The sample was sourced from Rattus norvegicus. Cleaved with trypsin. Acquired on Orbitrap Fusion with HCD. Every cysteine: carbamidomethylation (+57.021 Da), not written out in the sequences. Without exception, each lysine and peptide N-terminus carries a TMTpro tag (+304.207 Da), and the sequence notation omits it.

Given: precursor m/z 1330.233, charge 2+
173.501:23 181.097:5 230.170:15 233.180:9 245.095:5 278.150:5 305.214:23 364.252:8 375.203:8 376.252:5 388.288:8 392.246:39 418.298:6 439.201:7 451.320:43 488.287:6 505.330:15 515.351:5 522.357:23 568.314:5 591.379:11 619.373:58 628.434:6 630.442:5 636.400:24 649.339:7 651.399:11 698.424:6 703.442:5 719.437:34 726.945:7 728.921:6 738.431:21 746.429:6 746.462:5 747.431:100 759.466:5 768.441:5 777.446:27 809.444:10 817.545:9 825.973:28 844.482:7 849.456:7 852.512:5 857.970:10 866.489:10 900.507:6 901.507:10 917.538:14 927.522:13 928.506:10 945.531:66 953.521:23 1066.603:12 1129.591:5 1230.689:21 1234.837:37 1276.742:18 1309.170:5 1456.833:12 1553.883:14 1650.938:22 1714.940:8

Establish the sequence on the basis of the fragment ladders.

In neutral form, the 2+ precursor at m/z 1330.233 has a mass of 2658.451 Da.

From a start of water plus a proton (19.018), the y ions read from the C-terminal end:
y1 451.320: +432.302 = K(+304.21)
y2 522.357: +71.037 = A
y3 651.399: +129.042 = E
y4 738.431: +87.032 = S
y5 866.489: +128.058 = Q
y6 953.521: +87.032 = S
y7 1066.603: +113.082 = L/I
y9 1276.742: +210.139 = tentatively L/I + P, order unknown
y? 1714.940: +438.198 = unidentified residues
Subtracting the last y ion from MH+: 944.52 = unidentified residues

b series (read from the N-terminus; start 1.007, a proton):
b1 392.246: +391.239 = S with the terminal +304.21
b2 505.330: +113.084 = L/I
b3 619.373: +114.043 = N
b4 747.431: +128.058 = Q
b5 844.482: +97.051 = P
b6 945.531: +101.049 = T

Combined: SLNQPT[438.198][210.139]LSQSEAK. These steps give only the mass of each gap. Each L may be isoleucine.

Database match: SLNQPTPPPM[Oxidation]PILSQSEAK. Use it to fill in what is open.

PPPM[Oxidation] accounts for the 438.198 gap (calc. 438.194).
PI accounts for the 210.139 gap (calc. 210.137).
Whole peptide: calculated 2658.455 Da, measured 2658.451.

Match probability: 99%
Ions assigned:
mz,ion
451.320,y1
522.357,y2
651.399,y3
738.431,y4
866.489,y5
953.521,y6
1066.603,y7
1276.742,y9
809.444,y12^2
1714.940,y13
857.970,y13^2
392.246,b1
505.330,b2
619.373,b3
747.431,b4
844.482,b5
945.531,b6
849.456,y5-NH3
1456.833,y11-CH4SO
1553.883,y12-CH4SO
777.446,y12-CH4SO^2
1650.938,y13-CH4SO
825.973,y13-CH4SO^2
927.522,b6-H2O
928.506,b6-NH3
364.252,a1
591.379,a3
719.437,a4
917.538,a6
245.095,internal PM[Oxidation]
439.201,internal PPPM[Oxidation]
568.314,internal PM[Oxidation]PIL
649.339,internal PPPM[Oxidation]PI
305.214,whole tag